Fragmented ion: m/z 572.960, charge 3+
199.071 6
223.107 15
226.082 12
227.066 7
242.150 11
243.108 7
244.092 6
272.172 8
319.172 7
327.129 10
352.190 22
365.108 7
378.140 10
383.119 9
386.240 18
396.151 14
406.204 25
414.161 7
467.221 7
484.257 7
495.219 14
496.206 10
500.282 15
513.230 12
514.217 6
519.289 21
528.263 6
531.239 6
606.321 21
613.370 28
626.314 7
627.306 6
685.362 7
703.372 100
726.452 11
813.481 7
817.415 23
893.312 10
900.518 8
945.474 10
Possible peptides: {"ENTSVLQQNPSLSGSR": "90%"}
Mods: none
Calculated mass: 1715.8438 Da
Explained intensity: 61%
From protein: Transcription initiation factor TFIID subunit 8 (TAF8, Q7Z7C8)
Residues: 268-283
Observed mass: 1715.858 Da
Order not shown by the fragments: E1-N2, T3-V5, L6-Q7, G14-R16
Matched peaks:
199.071 6 n/a
223.107 15 n/a
226.082 12 b2-H2O
227.066 7 b2-NH3
242.150 11 internal-LQ
243.108 7 internal-QN
244.092 6 b2
272.172 8 n/a
319.172 7 y3
327.129 10 b3-H2O
352.190 22 y7++
365.108 7 n/a
378.140 10 n/a
383.119 9 n/a
386.240 18 n/a
396.151 14 n/a
406.204 25 y4
414.161 7 b4-H2O
467.221 7 n/a
484.257 7 n/a
495.219 14 n/a
496.206 10 n/a
500.282 15 n/a
513.230 12 b5-H2O
514.217 6 b5-NH3
519.289 21 y5
528.263 6 y10-H2O++
531.239 6 b5
606.321 21 y6
613.370 28 n/a
626.314 7 b6-H2O
627.306 6 n/a
685.362 7 y7-H2O
703.372 100 y7
726.452 11 n/a
813.481 7 n/a
817.415 23 y8
893.312 10 n/a
900.518 8 n/a
945.474 10 y9
Another precursor seems to contribute: EDSSLLNPAAK (2+, m/z 572.80): y4 386.240, y5 500.282, y6 613.370, y7 726.452, y8 813.481, y9 900.518

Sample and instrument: Taxon: Homo sapiens. Protease used: trypsin. Fragmentation by HCD.